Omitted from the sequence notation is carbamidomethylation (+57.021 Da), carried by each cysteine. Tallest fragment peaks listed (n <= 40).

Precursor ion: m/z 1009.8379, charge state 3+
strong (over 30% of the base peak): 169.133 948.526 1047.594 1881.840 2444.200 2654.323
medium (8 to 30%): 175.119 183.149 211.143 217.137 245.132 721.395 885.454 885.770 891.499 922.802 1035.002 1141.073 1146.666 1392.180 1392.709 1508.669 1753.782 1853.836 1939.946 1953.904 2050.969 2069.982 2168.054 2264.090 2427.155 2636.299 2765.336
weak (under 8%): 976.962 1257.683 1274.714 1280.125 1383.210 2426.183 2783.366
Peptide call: LMEPIYLVEIQCPEQVVGGIYGVLNR and a calcium ion in place of two protons (+37.947 Da), position not fixed by the fragments
Reliability: 90%
Fragment annotation: y1 +R (175.119), y6 (721.395), y8 +GI (891.499), y9 +G (948.526), y10 +V (1047.594), y11 +V (1146.666), y12 +Q (1274.714), y18²⁺ (1035.002), y19 +V (2168.054), y20²⁺ +L (1141.073), y21 +Y (2444.200), y23 +PI (2654.323), y23³⁺ (885.454), y24 +E (2783.366), y24²⁺ (1392.180), b2 +LM (245.132), b14 (1753.782), b15 +Q (1881.840), y12-NH3 (1257.683), y18-H2O (2050.969), y20-NH3 (2264.090), y21-H2O (2426.183), y21-NH3 (2427.155), y23-H2O (2636.299), y24-H2O (2765.336), y24-H2O²⁺ (1383.210), a2 (217.137), int. PI-CO (183.149), int. PI (211.143)

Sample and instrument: The biological material was derived from Cricetulus griseus. Conditions of this sample: strain: CHO cells; material: cells; extract: membrane fraction. The enzyme used for digestion was trypsin. Measurements were performed with Q Exactive HF as the instrument. Charge deconvolution was applied to those fragments whose charge was readable.